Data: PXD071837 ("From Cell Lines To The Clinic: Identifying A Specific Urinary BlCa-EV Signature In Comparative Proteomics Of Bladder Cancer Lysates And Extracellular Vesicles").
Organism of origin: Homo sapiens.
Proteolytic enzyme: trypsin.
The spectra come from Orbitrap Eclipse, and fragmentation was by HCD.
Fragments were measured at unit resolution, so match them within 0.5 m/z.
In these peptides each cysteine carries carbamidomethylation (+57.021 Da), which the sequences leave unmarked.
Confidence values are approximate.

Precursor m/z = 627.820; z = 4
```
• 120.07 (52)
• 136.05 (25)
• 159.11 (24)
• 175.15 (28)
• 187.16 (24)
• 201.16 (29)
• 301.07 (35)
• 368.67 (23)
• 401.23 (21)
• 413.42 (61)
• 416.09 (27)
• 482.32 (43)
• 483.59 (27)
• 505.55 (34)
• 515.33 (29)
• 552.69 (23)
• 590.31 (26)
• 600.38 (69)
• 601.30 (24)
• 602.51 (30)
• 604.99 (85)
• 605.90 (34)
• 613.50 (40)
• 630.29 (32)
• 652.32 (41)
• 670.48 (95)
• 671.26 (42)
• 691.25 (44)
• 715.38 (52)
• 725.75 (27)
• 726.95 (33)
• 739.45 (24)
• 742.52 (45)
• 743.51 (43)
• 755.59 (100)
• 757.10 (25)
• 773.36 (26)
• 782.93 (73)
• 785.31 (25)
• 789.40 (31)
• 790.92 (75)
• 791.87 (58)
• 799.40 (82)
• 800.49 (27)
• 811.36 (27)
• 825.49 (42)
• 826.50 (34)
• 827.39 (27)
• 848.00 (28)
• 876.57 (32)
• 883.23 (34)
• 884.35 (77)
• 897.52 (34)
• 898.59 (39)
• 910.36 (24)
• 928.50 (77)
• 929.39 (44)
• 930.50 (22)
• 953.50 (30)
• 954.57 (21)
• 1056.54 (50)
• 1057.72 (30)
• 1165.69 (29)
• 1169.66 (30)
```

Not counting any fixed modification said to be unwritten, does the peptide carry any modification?
Yes: cyclisation to pyroglutamate on the N-terminus.

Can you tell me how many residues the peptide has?
22 residues.

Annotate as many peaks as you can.
y1 +R: 175.15
y3 +II: 401.23
y3 2+: 201.16
y4 +N: 515.33
y5 +H: 652.32
y6 +H: 789.40
y7 +S: 876.57
y10 2+ +GQF: 604.99
y11 2+ +M: 670.48
y12 2+ +I: 726.95
y13 2+ +G: 755.59
y14 2+ +A: 790.92
y16 2+ +GE: 884.35
b4: 482.32
b6 +FL: 742.52
b7 +G: 799.40
b8 +E: 928.50
b10 +AG: 1056.54
b11 +I: 1169.66
immonium F: 120.07
b7 isotope: 800.49
b8 isotope: 929.39
b10 isotope: 1057.72

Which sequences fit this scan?
1) (pyro)-QRVDFLGEAGIMGQFSHHNIIR: 99%

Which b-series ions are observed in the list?
b4, b6, b7, b8, b10 and b11.

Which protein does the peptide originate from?
Ephrin type-A receptor 2 (EPHA2, P29317), residues 656 to 677.

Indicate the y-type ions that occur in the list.
y1, y3, y4, y5, y6, y7, y10, y11, y12, y13, y14 and y16.